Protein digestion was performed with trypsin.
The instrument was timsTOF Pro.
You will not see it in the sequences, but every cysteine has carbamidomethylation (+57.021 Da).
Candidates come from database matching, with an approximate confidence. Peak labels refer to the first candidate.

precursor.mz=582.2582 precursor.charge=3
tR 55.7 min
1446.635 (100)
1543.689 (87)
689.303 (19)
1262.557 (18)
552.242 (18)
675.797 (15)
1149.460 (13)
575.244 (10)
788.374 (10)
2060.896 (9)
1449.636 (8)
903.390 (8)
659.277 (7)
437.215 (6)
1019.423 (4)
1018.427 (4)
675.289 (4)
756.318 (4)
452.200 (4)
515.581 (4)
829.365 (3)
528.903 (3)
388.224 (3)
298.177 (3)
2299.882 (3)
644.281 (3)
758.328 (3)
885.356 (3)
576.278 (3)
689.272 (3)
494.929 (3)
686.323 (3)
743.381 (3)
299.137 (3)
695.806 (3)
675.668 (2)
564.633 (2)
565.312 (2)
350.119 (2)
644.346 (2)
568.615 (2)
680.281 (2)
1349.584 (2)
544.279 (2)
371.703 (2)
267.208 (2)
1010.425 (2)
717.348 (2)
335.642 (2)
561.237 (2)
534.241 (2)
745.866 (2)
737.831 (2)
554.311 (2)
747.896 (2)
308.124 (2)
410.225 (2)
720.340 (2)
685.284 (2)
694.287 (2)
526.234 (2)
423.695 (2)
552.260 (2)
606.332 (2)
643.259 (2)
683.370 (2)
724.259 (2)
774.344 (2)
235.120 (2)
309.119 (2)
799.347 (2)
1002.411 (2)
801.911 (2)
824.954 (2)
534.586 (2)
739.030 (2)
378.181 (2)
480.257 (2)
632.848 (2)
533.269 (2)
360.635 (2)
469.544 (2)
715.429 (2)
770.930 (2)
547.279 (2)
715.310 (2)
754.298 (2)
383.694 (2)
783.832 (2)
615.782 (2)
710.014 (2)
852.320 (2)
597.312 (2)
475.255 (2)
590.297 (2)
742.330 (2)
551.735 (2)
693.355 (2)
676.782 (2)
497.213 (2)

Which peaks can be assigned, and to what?
y3 (437.215), y4 (552.242), y5 (689.303), y6 (788.374), y7 (903.390), y7^2 (452.200), y8 (1018.427), y9 (1149.460), y9^2 (575.244), y10 (1262.557), y11 (1349.584), y11^2 (675.289), y12 (1446.635), y13 (1543.689), y15^2 (829.365), b4 (299.137), y4-18 (534.241), y12-17^2 (715.310), b5-18 (378.181), int PSL (298.177), y8 M+1 (1019.423)

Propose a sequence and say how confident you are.
1. SGGPPSLMDDVHDFDR | 99%

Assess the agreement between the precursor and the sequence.
Calculated m/z: 582.2580; error: +0.3 ppm.